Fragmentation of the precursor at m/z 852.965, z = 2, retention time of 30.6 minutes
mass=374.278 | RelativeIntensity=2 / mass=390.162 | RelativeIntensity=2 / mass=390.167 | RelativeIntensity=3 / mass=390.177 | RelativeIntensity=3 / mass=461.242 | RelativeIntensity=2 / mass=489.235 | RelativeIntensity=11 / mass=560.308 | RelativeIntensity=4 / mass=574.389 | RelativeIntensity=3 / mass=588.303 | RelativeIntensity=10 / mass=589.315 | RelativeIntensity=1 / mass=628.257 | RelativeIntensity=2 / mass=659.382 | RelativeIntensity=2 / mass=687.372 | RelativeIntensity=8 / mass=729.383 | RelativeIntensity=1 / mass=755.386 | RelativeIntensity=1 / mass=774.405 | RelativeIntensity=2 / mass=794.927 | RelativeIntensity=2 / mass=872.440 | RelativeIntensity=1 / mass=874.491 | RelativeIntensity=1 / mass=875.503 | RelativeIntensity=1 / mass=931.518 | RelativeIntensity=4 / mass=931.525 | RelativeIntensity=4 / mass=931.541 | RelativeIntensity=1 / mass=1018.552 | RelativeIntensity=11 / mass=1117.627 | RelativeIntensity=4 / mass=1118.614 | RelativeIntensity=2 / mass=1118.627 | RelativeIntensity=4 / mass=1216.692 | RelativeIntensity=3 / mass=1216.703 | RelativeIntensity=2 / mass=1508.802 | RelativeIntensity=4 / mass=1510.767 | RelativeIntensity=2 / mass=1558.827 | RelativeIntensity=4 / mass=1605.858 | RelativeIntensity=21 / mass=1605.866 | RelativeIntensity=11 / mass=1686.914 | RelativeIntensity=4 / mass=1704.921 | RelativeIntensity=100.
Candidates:
#1 VPYEVVSGANDTVKVK, firm, 99%
Modifications: none
Elemental formula: C76H125N19O25
Backbone bonds with an ion: 10 of 15
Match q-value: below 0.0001
From protein: Chaperone protein DnaK (dnaK, A0A3M7LBM4)
Organism: Chryseobacterium nematophagum
Residues whose order the peaks leave open: Y3-E4, A9-D11, T12-V13, K14-V15
Peaks accounted for:
374.278  y3
574.389  y5
874.491  y8
931.518  y9
1018.552  y10
1117.627  y11
1216.692  y12
1508.802  y14
1605.858  y15
489.235  b4
588.303  b5
687.372  b6
774.405  b7
1558.827  b15
794.927  y15-NH3^2
461.242  a4
560.308  a5
659.382  a6
1704.921  precursor
390.167  internal-PYE
1118.627  y11 isotope

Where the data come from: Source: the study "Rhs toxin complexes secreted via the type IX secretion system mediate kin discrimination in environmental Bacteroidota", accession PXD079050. The specimen is from Chryseobacterium nematophagum. Conditions of this sample: material: culture supernatant (secreted proteins); time: overnight culture; extract: TCA precipitation. The proteins were cleaved with trypsin. The instrument used was timsTOF HT.